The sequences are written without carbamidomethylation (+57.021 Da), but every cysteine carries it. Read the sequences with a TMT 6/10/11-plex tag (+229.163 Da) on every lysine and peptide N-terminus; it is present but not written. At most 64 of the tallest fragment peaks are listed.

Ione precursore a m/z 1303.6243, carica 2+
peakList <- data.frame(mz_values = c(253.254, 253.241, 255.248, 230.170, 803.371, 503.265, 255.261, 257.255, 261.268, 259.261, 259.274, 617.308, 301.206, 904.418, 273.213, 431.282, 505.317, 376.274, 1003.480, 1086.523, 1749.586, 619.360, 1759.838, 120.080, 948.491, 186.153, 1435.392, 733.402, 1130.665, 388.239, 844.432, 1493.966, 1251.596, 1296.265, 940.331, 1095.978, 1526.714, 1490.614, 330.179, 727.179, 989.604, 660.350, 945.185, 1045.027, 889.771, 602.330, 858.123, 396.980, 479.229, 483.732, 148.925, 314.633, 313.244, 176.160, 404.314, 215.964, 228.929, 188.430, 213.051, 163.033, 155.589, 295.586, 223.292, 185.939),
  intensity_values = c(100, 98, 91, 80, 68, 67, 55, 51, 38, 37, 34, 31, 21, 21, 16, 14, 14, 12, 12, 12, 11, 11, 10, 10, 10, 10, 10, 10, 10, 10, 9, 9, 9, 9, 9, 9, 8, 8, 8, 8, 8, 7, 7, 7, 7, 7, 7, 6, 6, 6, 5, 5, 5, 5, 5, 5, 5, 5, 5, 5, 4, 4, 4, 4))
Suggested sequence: ASDNADTVTFMFESQNNEK
Assignment confidence: near certain
PTMs: only the fixed ones; Theoretical neutral mass: 2605.2372 Da; Precursor error: -1.2 ppm; Intensity explained: 36%; Bonds covered: 13 of 18; Protein: DNA sliding clamp PCNA (MGAL_10B035021, A0A8B6DWP9); Observed mass: 2605.234 Da; Order not fixed by the main ion series: A5-D6, T9-F10, M11-E13, S14-Q15
Explained peaks:
- 120.080: F immonium
- 230.170: tag ion
- 273.213: a1
- 301.206: b1
- 376.274: y1
- 388.239: b2
- 479.229: internal-VTFM
- 503.265: b3
- 505.317: y2
- 602.330: y3-NH3
- 617.308: b4
- 619.360: y3
- 733.402: y4
- 803.371: b6
- 844.432: y5-NH3
- 904.418: b7
- 948.491: y6
- 1003.480: b8
- 1086.523: b9-H2O
- 1251.596: b10

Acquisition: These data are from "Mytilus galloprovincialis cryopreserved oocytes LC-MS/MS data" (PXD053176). The analysed material came from Mytilus galloprovincialis. Sample details: material: oocytes; multiplexed conditions: seawater control, DMSO 1.5 M, ethylene glycol 1.5 M, each cryoprotectant with flash freezing or monitored slow freezing; fraction: 3. Digestion of the proteins employed trypsin. Data acquired on LTQ Orbitrap Elite.